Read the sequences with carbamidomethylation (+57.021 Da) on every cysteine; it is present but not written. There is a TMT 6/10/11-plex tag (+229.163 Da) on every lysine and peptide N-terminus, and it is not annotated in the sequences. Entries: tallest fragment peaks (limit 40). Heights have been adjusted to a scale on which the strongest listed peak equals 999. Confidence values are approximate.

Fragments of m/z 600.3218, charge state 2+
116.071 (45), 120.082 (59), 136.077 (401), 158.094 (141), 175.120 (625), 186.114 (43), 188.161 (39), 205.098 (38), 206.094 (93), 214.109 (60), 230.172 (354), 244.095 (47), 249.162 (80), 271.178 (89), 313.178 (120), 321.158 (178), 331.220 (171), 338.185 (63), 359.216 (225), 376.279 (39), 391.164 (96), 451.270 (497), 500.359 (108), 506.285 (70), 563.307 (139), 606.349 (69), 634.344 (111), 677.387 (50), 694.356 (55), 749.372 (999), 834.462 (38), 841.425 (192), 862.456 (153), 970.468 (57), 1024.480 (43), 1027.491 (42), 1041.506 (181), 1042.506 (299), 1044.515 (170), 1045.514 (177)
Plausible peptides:
1. EFGADLYR [0.99]
Modifications: only the fixed ones
Monoisotopic mass: 1198.6185 Da
Precursor mass error: +8.8 ppm
Share of listed intensity explained: 73%
Cleavages seen: 7 of 7
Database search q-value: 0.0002
Protein: Peptidase M24 (Dhaf_1797, B8FQF3)
Protein's organism: Desulfitobacterium hafniense
Neutral mass: 1198.629 Da
Peak labels:
120.082,Imm-F
136.077,Imm-Y
158.094,y1-NH3
175.120,y1
205.098,internal-FG
230.172,intact tag
244.095,internal-GAD
321.158,y2-NH3
331.220,a1
338.185,y2
359.216,b1
391.164,internal-FGAD
451.270,y3
506.285,b2
563.307,b3
606.349,a4
634.344,b4
694.356,y6
749.372,b5
834.462,a6
841.425,y7
862.456,b6

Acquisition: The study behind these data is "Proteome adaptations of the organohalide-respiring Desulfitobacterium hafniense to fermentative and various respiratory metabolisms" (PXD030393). Sample source (organism): Desulfitobacterium hafniense DCB-2. The sample: strain: DCB-2; material: cells; extract: OFF-Gel peptide fraction; fraction: 01. The digestion used trypsin. Precursors were fragmented using HCD; instrument: Orbitrap Fusion Lumos.